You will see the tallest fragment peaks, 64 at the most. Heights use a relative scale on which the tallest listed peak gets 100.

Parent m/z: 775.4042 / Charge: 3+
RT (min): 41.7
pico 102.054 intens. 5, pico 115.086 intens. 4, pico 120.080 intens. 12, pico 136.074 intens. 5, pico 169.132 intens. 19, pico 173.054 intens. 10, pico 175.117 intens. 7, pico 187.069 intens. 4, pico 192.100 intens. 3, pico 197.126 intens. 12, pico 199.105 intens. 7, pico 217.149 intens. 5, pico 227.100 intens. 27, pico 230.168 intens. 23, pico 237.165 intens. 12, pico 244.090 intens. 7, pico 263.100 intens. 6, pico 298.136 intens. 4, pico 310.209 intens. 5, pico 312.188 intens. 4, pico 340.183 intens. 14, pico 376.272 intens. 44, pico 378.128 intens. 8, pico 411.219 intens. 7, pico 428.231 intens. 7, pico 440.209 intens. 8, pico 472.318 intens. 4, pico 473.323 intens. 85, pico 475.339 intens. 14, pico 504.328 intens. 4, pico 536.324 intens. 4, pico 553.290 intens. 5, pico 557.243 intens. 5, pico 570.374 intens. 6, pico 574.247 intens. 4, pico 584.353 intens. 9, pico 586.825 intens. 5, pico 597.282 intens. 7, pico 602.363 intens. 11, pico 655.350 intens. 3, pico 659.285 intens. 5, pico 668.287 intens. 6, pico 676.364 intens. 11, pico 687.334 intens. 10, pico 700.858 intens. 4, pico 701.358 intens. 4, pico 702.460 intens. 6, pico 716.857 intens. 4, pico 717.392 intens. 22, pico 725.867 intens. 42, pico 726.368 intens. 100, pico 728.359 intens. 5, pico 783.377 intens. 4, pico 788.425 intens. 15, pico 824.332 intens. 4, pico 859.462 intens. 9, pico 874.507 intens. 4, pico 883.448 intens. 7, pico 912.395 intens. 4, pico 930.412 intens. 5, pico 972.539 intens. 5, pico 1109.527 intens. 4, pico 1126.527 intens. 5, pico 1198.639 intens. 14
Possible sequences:
* DGAPVITEM[Oxidation]PVPELAADEPK[TMT6plex] | 99%
Precursor mass error: +3.8 ppm | Intensity explained: 48% | Bonds covered: 14 of 19 | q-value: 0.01 | From protein: Eukaryotic translation initiation factor 4 gamma 1a isoform X1 (eif4g1a, A0A8M3B020) | Position in protein: 453-472 | Species: Danio rerio | Neutral mass: 2323.191 Da
Annotated peaks:
- immonium E, 102.054
- b2, 173.054
- whole tag, 230.168
- y2^2, 237.165
- b3, 244.090
- int(PVI), 310.209
- int(PEL), 340.183
- y1, 376.272
- int(TEM[Oxidation]), 378.128
- int(PELA), 411.219
- b5, 440.209
- y2, 473.323
- b6, 553.290
- y3-18, 584.353
- int(PELAAD), 597.282
- y3, 602.363
- int(PVITEM[Oxidation]), 687.334
- y4, 717.392
- b8, 783.377
- y5, 788.425
- y6, 859.462
- b9-18, 912.395
- b9, 930.412
- y7, 972.539
- b11, 1126.527
- y9, 1198.639

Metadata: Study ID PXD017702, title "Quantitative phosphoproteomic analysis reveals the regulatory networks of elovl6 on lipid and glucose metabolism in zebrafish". Material from Danio rerio was analysed. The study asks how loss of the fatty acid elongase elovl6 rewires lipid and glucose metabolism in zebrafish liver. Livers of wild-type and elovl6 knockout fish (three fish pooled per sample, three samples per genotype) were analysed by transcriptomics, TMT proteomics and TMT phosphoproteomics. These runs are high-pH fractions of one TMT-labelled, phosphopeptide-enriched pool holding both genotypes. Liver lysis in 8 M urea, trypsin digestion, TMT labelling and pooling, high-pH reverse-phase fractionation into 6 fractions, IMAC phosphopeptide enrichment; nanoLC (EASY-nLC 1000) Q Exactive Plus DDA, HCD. The enzyme used for digestion was trypsin. The fragmentation method was HCD, and the measurements were made on Q Exactive Plus.